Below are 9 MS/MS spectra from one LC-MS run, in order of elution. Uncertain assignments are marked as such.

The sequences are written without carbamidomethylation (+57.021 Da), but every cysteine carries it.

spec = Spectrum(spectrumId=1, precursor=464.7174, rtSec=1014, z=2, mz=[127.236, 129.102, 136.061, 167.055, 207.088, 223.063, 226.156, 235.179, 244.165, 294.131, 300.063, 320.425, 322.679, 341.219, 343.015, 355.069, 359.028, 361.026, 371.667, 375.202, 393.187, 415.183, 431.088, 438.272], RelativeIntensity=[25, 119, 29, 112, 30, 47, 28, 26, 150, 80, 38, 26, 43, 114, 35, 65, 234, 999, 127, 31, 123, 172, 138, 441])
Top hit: VSHS[+79.9663]PPPK (almost certain, 99%)
Calculated monoisotopic mass: 927.4215 Da; Measured neutral mass: 927.420 Da; Residues whose order the peaks leave open: H3-S4, P7-K8
Peak assignments: 129.102 [y1-H2O], 226.156 [y2-H2O], 244.165 [y2], 294.131 [y5-H2O++], 322.679 [y6-H3PO4++], 341.219 [y3], 371.667 [y6++], 393.187 [b4-H3PO4], 415.183 [y7++], 438.272 [y4]

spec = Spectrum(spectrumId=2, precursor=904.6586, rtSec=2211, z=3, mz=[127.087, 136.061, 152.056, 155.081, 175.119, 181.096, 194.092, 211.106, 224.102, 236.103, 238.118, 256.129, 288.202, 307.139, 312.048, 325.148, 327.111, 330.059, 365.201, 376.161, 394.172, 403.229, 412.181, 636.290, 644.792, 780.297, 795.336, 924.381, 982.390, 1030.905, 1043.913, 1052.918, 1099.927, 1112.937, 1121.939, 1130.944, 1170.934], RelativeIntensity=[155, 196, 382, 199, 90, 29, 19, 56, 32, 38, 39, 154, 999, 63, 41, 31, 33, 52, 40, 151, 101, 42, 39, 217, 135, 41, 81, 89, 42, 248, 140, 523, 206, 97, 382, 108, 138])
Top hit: GPTSS[+79.9663]PCEEEGDEGEEDRTS[+79.9663]DLR (about even, 40%); GPTSS[+79.9663]PCEEEGDEGEEDRT[+79.9663]SDLR (less likely, 35%); GPTS[+79.9663]SPCEEEGDEGEEDRTS[+79.9663]DLR (less likely, 5%)
The doubt is over which residue is modified.
Measured neutral mass: 2710.954 Da
Peak assignments under the best match: 127.087 [a2], 155.081 [b2], 175.119 [y1], 238.118 [b3-H2O], 256.129 [b3], 288.202 [y2], 325.148 [b4-H2O], 365.201 [y6-H3PO4++], 403.229 [y3], 412.181 [b5-H3PO4], 644.792 [y11-H3PO4++], 795.336 [y14-H3PO4++], 1052.918 [y18-H3PO4++]

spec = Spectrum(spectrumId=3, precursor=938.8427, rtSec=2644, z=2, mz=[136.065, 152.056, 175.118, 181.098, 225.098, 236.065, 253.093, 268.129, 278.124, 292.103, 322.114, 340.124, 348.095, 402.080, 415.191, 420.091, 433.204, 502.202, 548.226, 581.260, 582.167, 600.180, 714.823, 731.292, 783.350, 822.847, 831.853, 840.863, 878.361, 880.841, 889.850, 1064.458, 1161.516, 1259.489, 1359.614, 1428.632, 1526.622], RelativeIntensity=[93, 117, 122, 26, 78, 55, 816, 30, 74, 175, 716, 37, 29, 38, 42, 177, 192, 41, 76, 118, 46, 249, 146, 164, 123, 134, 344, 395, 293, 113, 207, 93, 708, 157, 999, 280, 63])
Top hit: DHS[+79.9663]PTPSVFNS[+79.9663]DEER (almost certain, 99%)
Calculated monoisotopic mass: 1875.6714 Da; Measured neutral mass: 1875.671 Da; Residues whose order the peaks leave open: D1-H2, P4-T5, P6-S11
Peak assignments: 175.118 [y1], 225.098 [a2], 253.093 [b2], 322.114 [b3-H3PO4], 402.080 [b3-H2O], 415.191 [y3-H2O], 420.091 [b3], 433.204 [y3], 548.226 [y4], 581.260 [y10-H3PO4++], 600.180 [b5-H2O], 731.292 [y6-H3PO4], 878.361 [y7-H3PO4], 889.850 [prec-H3PO4++], 1064.458 [y9-H3PO4], 1161.516 [y10-H3PO4], 1259.489 [y10], 1359.614 [y12-H3PO4], 1526.622 [y13-H3PO4]

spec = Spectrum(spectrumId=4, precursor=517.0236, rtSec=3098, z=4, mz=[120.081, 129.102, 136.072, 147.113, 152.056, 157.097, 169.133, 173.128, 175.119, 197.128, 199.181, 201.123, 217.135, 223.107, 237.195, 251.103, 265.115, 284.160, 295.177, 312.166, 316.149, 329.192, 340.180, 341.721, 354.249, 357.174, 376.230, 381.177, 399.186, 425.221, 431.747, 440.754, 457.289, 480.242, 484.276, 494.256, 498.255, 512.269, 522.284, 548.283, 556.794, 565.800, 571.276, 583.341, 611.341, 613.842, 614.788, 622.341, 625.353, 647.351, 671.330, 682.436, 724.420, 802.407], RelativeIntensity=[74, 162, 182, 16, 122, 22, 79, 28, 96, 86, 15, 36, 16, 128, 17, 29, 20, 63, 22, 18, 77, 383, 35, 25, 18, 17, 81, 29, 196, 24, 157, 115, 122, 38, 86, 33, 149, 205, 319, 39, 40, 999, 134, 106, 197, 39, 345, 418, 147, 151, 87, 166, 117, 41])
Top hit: VPVSDLLLSYES[+79.9663]PKKPGR (almost certain, 99%)
Calculated monoisotopic mass: 2064.0657 Da; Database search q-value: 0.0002; Measured neutral mass: 2064.065 Da; Residues whose order the peaks leave open: V1-P2, V3-D5, Y10-E11, P13-K14, P16-G17
Peak assignments: 169.133 [a2], 173.128 [int LS-CO], 175.119 [y1], 197.128 [b2], 201.123 [int LS], 223.107 [int SY-CO], 251.103 [int SY], 284.160 [int PVS], 312.166 [y3-NH3], 316.149 [int SDL], 329.192 [y3], 341.721 [y6++], 354.249 [int PKK], 376.230 [y7-H3PO4++], 399.186 [int PVSD], 425.221 [y7++], 440.754 [y8-H3PO4++], 457.289 [y4], 480.242 [b5-H2O], 498.255 [b5], 512.269 [int PVSDL], 522.284 [y9-H3PO4++], 565.800 [y10-H3PO4++], 571.276 [y9++], 583.341 [a6], 611.341 [b6], 614.788 [y10++], 622.341 [y11-H3PO4++], 625.353 [int PVSDLL], 671.330 [y11++], 682.436 [y6], 724.420 [b7]

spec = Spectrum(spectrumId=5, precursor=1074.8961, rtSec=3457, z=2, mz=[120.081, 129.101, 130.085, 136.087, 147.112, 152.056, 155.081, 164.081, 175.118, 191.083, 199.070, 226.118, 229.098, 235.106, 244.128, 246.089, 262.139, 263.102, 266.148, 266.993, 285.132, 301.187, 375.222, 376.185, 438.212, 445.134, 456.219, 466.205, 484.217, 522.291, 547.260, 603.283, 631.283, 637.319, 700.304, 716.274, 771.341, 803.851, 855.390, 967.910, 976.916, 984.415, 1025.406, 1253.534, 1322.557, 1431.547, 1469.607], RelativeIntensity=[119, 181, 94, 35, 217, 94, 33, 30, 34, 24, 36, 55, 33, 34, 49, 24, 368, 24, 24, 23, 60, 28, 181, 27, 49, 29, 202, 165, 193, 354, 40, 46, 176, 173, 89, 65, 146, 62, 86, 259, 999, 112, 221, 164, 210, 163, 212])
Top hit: ATSSHFS[+79.9663]AS[+79.9663]EESMDFLDK (almost certain, 98%)
Calculated monoisotopic mass: 2147.7796 Da; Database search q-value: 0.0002; Measured neutral mass: 2147.778 Da; Residues whose order the peaks leave open: A1-H5, S7-E11, S12-M13
Peak assignments: 120.081 [F immonium], 129.101 [y1-H2O], 130.085 [y1-NH3], 147.112 [y1], 155.081 [b2-H2O], 235.106 [int DF-CO], 244.128 [y2-H2O], 262.139 [y2], 263.102 [int DF], 285.132 [int HF], 375.222 [y3], 376.185 [int DFL], 456.219 [a5], 466.205 [b5-H2O], 484.217 [b5], 522.291 [y4], 603.283 [a6], 631.283 [b6], 637.319 [y5], 700.304 [b7-H3PO4], 771.341 [b8-H3PO4], 855.390 [y7], 1253.534 [y11-H3PO4]

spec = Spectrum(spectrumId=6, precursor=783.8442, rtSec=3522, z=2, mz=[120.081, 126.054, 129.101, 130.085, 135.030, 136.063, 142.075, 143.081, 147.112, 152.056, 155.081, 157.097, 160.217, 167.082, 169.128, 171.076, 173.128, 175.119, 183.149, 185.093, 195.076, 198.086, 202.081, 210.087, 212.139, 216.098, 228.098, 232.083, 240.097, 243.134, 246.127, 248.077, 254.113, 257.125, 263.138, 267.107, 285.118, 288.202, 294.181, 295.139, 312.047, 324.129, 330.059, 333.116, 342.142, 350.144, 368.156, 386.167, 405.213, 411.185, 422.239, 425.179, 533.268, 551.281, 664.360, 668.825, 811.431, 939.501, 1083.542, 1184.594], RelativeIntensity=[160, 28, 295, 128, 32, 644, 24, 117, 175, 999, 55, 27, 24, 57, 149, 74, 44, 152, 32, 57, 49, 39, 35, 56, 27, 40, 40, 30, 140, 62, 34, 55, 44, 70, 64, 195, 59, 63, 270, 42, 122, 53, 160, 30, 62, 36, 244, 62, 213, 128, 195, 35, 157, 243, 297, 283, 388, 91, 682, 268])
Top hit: GGST[+79.9663]TGSQFLEQFK (more likely than not, 70%); GGS[+79.9663]TTGSQFLEQFK (less likely, 30%)
The doubt is over which residue is modified.
Measured neutral mass: 1565.674 Da
Peak assignments under the best match: 120.081 [F immonium], 129.101 [y1-H2O], 130.085 [y1-NH3], 147.112 [y1], 198.086 [int SQ-H2O], 202.081 [b3], 216.098 [int SQ], 243.134 [int LE], 285.118 [b4-H3PO4], 294.181 [y2], 386.167 [b5-H3PO4], 405.213 [y3-NH3], 422.239 [y3], 533.268 [y4-H2O], 551.281 [y4], 664.360 [y5], 811.431 [y6], 939.501 [y7], 1083.542 [y9], 1184.594 [y10]

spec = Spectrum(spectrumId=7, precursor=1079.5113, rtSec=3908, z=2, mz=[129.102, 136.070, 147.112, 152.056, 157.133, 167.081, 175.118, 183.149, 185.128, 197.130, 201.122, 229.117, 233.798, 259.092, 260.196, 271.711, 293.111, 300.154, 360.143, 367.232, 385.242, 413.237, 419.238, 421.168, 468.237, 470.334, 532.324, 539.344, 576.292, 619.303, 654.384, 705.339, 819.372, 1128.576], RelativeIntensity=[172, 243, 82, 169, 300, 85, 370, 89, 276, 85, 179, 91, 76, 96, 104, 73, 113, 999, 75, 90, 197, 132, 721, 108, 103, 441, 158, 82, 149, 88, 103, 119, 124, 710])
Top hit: AIDIYEQVGTNAMDS[+79.9663]PLLK (almost certain, 98%)
Calculated monoisotopic mass: 2157.0065 Da; Measured neutral mass: 2157.008 Da; Residues whose order the peaks leave open: A1-I2, Y5-E6, Q7-S15, P16-L17
Peak assignments: 129.102 [y1-H2O], 147.112 [y1], 157.133 [a2], 185.128 [b2], 201.122 [int ID-CO], 229.117 [int ID], 260.196 [y2], 293.111 [int YE], 300.154 [b3], 385.242 [a4], 413.237 [b4], 421.168 [int YEQ], 470.334 [y4], 654.384 [y6-H3PO4], 705.339 [b6], 1128.576 [y11-H3PO4]

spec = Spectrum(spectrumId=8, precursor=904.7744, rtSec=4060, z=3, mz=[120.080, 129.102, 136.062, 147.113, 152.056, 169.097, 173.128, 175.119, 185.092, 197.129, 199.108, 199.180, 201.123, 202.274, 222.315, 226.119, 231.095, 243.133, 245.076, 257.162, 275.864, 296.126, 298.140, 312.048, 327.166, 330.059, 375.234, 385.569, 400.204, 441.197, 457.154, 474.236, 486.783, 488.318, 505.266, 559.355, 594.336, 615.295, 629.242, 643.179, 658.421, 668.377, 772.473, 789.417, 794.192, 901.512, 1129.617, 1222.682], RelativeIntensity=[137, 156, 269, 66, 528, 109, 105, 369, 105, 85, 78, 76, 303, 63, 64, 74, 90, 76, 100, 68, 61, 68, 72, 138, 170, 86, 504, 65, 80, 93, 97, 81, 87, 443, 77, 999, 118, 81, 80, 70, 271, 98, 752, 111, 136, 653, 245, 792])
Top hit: ISS[+79.9663]FRPVEDITEEDLENVAITVR (more likely than not, 75%); ISSFRPVEDIT[+79.9663]EEDLENVAITVR (less likely, 10%)
The doubt is over which residue is modified.
Measured neutral mass: 2711.301 Da
Peak assignments under the best match: 120.080 [F immonium], 173.128 [a2], 175.119 [y1], 197.129 [int PV], 201.123 [b2], 231.095 [int TE], 243.133 [int LE], 245.076 [int ED], 257.162 [y2-NH3], 375.234 [y3], 441.197 [int PVED], 488.318 [y4], 559.355 [y5], 658.421 [y6], 772.473 [y7], 901.512 [y8], 1129.617 [y10]

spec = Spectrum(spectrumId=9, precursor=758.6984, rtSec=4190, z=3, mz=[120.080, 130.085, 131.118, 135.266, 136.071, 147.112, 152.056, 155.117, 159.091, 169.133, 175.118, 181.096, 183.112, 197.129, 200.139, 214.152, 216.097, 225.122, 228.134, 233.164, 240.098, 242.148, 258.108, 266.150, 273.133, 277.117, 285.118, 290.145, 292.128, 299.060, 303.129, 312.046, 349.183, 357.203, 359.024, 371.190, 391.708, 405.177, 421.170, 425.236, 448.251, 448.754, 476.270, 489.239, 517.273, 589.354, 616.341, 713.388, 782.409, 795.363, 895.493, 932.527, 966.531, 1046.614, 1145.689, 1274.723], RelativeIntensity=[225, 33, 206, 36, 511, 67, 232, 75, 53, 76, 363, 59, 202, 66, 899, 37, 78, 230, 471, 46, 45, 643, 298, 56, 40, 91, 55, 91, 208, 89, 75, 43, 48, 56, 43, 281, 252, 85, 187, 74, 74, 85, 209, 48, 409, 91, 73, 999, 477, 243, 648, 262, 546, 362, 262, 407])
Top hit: NIYQEFLSSQALS[+79.9663]PVNIDR (almost certain, 99%)
Calculated monoisotopic mass: 2273.0729 Da; Measured neutral mass: 2273.073 Da; Residues whose order the peaks leave open: N1-I2, Y3-F6, L7-S13, N16-I17
Peak assignments: 120.080 [F immonium], 169.133 [int PV-CO], 175.118 [y1], 197.129 [int PV], 200.139 [a2], 216.097 [int SQ], 228.134 [b2], 240.098 [int QE-H2O], 258.108 [int QE], 277.117 [int EF], 285.118 [int SSQ-H2O], 290.145 [y2], 292.128 [int YQ], 303.129 [int SSQ], 357.203 [y6++], 391.708 [y7-H3PO4++], 405.177 [int QEF], 421.170 [int YQE], 448.251 [y8-H3PO4++], 517.273 [y4], 616.341 [y5], 713.388 [y6], 782.409 [y7-H3PO4], 795.363 [b6], 895.493 [y8-H3PO4], 966.531 [y9-H3PO4]

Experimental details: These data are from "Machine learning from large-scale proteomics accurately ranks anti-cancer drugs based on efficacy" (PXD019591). The biological source of the sample is Homo sapiens. Conditions of this sample: material: cancer cell line. Proteins were digested with trypsin. What were the spectra measured on? Q Exactive Plus.